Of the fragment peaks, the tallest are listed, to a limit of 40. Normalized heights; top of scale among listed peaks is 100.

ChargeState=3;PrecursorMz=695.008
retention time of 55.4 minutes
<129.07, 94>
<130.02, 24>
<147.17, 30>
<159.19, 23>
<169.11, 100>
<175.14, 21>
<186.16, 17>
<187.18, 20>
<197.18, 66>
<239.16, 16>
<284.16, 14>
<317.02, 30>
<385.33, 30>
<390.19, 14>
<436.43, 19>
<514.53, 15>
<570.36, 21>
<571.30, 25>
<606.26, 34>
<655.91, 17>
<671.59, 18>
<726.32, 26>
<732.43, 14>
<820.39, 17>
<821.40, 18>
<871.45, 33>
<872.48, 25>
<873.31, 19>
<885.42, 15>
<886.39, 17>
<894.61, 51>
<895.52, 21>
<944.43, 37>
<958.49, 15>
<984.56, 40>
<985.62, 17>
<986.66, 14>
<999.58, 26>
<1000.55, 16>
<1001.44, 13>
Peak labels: 147.17 [y1] | 390.19 [y3] | 606.26 [y5] | 820.39 [y7] | 894.61 [y15 2+] | 944.43 [y16 2+] | 197.18 [b2] | 129.07 [y1-H2O] | 885.42 [y15-H2O 2+] | 169.11 [a2] | 159.19 [imm W]
What it could be:
1. VPVSNDIQSWHTLTDNEK: 0.90
Elemental formula: C90H139N25O32; Monoisotopic mass: 2082.0018 Da; Intensity explained: 44%; Cleavages seen: 6 of 17; Protein match: Ribonucleoside-diphosphate reductase subunit beta (nrdF2, I7FIW0); Protein positions: 41-58; Taxon: Mycolicibacterium smegmatis; Neutral mass: 2082.002 Da; Residues whose order the peaks leave open: V1-P2, S4-H11, T12-L13, T14-D15, N16-E17

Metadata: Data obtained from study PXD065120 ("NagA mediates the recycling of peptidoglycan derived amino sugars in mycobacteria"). Species: Mycolicibacterium smegmatis. Whole-cell proteomics of Mycobacterium smegmatis wild type and a nagA deletion mutant grown in 7H9 medium to mid-exponential phase. The study asks how loss of the GlcNAc-6-P deacetylase NagA changes cell wall related protein abundance. Conditions of this sample: material: whole cells; medium: Middlebrook 7H9; time: mid-exponential phase (OD600 0.8); genotype: wild type. For digestion, trypsin was used. Acquisition instrument: Orbitrap Fusion. Low-resolution MS/MS; allow 0.5 m/z on fragment masses.